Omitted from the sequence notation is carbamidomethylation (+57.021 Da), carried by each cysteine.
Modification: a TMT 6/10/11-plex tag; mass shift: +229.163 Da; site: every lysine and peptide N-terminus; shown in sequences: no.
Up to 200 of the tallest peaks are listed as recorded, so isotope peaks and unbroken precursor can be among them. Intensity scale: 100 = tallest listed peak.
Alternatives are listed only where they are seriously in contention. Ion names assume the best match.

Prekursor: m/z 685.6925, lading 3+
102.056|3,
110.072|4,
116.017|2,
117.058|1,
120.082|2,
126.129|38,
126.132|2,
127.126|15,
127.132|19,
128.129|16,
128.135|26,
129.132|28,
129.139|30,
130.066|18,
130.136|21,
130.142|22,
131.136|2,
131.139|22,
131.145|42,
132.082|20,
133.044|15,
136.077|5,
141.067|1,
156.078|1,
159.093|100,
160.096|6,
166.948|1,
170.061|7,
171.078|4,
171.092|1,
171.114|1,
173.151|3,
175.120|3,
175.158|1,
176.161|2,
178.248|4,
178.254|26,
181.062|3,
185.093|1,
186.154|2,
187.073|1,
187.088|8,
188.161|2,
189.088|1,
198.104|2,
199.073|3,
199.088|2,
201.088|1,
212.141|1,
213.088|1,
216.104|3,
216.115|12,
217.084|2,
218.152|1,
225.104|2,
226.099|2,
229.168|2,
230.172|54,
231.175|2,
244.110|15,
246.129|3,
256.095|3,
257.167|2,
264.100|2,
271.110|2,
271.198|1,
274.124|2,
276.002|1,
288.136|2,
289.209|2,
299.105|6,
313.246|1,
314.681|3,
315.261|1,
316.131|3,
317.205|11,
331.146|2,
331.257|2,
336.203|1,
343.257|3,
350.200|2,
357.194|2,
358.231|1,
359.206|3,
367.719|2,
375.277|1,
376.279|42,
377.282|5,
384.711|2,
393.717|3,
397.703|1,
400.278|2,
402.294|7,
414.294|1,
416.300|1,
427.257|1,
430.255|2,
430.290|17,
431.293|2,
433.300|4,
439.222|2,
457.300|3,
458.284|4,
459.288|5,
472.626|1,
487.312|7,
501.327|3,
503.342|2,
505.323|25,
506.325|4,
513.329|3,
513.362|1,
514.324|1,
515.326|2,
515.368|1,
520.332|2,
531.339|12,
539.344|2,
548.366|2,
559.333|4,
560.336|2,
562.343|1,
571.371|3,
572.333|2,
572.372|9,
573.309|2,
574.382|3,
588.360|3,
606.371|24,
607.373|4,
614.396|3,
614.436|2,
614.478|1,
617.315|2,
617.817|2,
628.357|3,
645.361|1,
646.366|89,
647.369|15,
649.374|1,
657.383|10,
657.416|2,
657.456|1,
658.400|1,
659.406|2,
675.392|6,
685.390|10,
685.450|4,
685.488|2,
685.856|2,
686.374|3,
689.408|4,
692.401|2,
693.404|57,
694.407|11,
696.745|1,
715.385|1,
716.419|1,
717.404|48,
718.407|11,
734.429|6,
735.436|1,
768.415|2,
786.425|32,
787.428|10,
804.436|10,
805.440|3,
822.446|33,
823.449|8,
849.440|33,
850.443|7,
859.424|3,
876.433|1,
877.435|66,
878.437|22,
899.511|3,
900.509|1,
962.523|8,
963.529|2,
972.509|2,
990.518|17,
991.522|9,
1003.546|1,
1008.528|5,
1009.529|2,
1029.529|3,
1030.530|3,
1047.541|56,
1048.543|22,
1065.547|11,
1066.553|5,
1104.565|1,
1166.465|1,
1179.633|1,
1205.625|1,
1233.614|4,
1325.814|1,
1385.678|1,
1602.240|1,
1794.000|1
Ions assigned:
376.279 y1+
505.323 y2+
606.371 y3+
693.404 y4+
822.446 y5+
1008.528 y6+
1065.547 y7+
317.205 b1+
430.290 b2+
531.339 b3+
646.366 b4+
717.404 b5+
877.435 b6+
990.518 b7+
1047.541 b8+
1233.614 b9+
487.312 y2-H2O+
588.360 y3-H2O+
675.392 y4-H2O+
804.436 y5-H2O+
513.329 b3-H2O+
628.357 b4-H2O+
859.424 b6-H2O+
972.509 b7-H2O+
1029.529 b8-H2O+
289.209 a1+
402.294 a2+
503.342 a3+
689.408 a5+
849.440 a6+
962.523 a7+
1205.625 a9+
171.078 internal ST-H2O
171.114 internal LG
187.073 internal DA
189.088 internal ST
199.073 internal TD-H2O
216.115 internal GW-CO
217.084 internal TD
244.110 internal GW
246.129 internal CL-CO
274.124 internal CL
288.136 internal WE-CO
316.131 internal WE
331.146 internal CLG
357.194 internal LGW
102.056 immonium E
133.044 immonium C(cam)
159.093 immonium W
230.172 tag ion
126.129 tag reporter
126.132 tag reporter
127.126 tag reporter
127.132 tag reporter
128.129 tag reporter
128.135 tag reporter
129.132 tag reporter
129.139 tag reporter
130.136 tag reporter
130.142 tag reporter
131.136 tag reporter
131.139 tag reporter
131.145 tag reporter
160.096 immonium W M+1
231.175 tag ion M+1
377.282 y1+ M+1
431.293 b2+ M+1
506.325 y2+ M+1
607.373 y3+ M+1
647.369 b4+ M+1
694.407 y4+ M+1
718.407 b5+ M+1
805.440 y5-H2O+ M+1
823.449 y5+ M+1
850.443 a6+ M+1
878.437 b6+ M+1
963.529 a7+ M+1
991.522 b7+ M+1
1009.529 y6+ M+1
1030.530 b8-H2O+ M+1
1048.543 b8+ M+1
1066.553 y7+ M+1
Leading candidate: SITDACLGWESTEK
Est. probability: 0.99
Calculated monoisotopic mass: 2054.0396 Da
Precursor error: +7.8 ppm
Share of listed intensity explained: 77%
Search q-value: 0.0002
Source protein: Phospho-2-dehydro-3-deoxyheptonate aldolase (Dhaf_2517, B8FUD1)
Residues: 320-333

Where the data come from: Biological source: Desulfitobacterium hafniense DCB-2. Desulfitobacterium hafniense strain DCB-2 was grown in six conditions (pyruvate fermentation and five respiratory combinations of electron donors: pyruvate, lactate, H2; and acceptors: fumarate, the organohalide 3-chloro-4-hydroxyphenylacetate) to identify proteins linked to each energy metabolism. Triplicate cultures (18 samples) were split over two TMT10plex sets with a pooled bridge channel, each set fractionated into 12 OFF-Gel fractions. Experimental condition: strain: DCB-2; material: cells; extract: OFF-Gel peptide fraction; fraction: 01. Enzyme used for proteolysis: trypsin. The fragmentation method was HCD, and the measurements were made on Orbitrap Fusion Lumos.